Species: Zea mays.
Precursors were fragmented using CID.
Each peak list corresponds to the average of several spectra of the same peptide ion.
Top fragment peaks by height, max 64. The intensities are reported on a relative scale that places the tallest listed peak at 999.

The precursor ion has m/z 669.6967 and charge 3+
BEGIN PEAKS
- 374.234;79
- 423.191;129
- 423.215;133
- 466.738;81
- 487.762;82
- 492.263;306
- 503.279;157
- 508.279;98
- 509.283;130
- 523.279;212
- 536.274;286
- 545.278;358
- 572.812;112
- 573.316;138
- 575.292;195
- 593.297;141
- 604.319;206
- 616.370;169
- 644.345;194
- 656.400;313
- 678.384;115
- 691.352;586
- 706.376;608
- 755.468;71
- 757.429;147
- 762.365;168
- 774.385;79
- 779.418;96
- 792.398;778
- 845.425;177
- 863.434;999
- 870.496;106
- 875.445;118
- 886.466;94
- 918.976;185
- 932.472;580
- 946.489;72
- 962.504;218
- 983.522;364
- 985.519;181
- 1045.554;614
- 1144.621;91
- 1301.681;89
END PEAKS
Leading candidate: AVGVEHIPELVATSTENIK, high
Modified residues: none
Molecular formula: C88H147N23O30
Calculated monoisotopic mass: 2006.0684 Da
Interpreted peaks:
| m/z | ion |
|---|---|
| 863.434 | y8 |
| 792.398 | y7 |
| 1045.554 | b10 |
| 706.376 | b7 |
| 691.352 | y6 |
| 932.472 | b9 |
| 962.504 | y9 |
| 523.279 | b10 2+ |
| 604.319 | y5 |
| 575.292 | b6-H2O |
| 918.976 | y17 2+ |
| 845.425 | y8-H2O |
| 503.279 | y4 |
| 593.297 | b6 |
| 573.316 | b11 2+ isotope |
| 423.215 | y8-H2O 2+ |
| 423.191 | int GVEH |
| 678.384 | a7 |
| 572.812 | b11 2+ |
| 1144.621 | b11 |
| 1301.681 | y12 |
| 466.738 | b9 2+ |
| 374.234 | y3 |
| 774.385 | y7-H2O |